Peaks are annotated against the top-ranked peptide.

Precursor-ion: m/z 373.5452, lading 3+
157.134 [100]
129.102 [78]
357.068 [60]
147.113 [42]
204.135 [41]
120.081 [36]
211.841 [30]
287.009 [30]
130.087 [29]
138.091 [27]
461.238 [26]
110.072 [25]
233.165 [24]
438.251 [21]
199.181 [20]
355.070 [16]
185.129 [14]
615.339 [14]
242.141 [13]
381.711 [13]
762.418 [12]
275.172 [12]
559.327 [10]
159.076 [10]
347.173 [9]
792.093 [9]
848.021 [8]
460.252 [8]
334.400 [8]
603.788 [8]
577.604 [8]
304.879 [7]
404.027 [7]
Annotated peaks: 147.11 -> y1; 204.14 -> y2; 275.17 -> y3; 138.09 -> y3^2+; 461.24 -> y5; 347.17 -> b2; 460.25 -> b3; 559.33 -> b4; 129.10 -> y1-H2O; 130.09 -> y1-NH3
Candidate sequences:
1. KW[+31.9898]LVVDAAGK 90%
Calculated monoisotopic mass: 1117.6132 Da; Precursor mass error: +0.5 ppm; Backbone bonds with an ion: 7 of 9; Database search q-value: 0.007; Protein's organism: Bacillus subtilis; Residues whose order the peaks leave open: K1-W2, D6-A7

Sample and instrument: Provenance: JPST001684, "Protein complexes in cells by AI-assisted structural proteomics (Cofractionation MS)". The sample was sourced from Bacillus subtilis subsp. subtilis str. 168. Recorded for this sample: strain: 168. Protein cleavage by trypsin. Acquisition was done on Q Exactive.